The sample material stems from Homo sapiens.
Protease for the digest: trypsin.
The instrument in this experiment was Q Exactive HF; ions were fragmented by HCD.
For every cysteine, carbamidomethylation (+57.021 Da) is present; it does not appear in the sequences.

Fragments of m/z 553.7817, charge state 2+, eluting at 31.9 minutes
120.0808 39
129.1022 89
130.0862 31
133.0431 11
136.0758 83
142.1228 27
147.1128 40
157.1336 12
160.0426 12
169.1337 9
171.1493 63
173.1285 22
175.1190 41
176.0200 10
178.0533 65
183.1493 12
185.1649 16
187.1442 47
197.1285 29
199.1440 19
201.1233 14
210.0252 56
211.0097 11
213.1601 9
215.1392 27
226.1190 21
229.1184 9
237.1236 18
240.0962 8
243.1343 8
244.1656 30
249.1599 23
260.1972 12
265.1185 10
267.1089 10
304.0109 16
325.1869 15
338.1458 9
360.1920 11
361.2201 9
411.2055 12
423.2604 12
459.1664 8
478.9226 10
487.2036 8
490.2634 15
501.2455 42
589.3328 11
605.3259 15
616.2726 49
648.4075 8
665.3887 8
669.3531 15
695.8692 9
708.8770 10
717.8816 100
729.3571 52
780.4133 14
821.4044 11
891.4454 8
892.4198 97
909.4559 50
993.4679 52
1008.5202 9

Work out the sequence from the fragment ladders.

Precursor m/z 553.7817 at 2+ works out to 1105.549 Da neutral mass.

y series, read from the C-terminus, beginning at water plus a proton (19.018):
y1 175.1190: +156.1012 = R
y3 501.2455: +326.1265 = perhaps Y + Y
y4 616.2726: +115.0271 = D
y5 729.3571: +113.0845 = L/I
y6 892.4198: +163.0627 = Y
y7 993.4679: +101.0481 = T
Intact peptide (MH+) less the final y ion: 113.09 = L/I

Putting the steps together: LTYLD(326.1265 Da)R. This is not a full sequence. Mass does not tell L from I, so L stands for either.

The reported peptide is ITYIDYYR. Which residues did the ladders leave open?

Gap 326.1265 -> YY (326.127)
Whole peptide: calculated 1105.544 Da, measured 1105.549.

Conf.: 0.99
Matched peaks: Imm-Y (136.0758); y1 (175.1190); a2 (187.1442); b2-H2O (197.1285); b2 (215.1392); b3-H2O (360.1920); y3 (501.2455); y4 (616.2726); y5 (729.3571); y6 (892.4198); y7 (993.4679)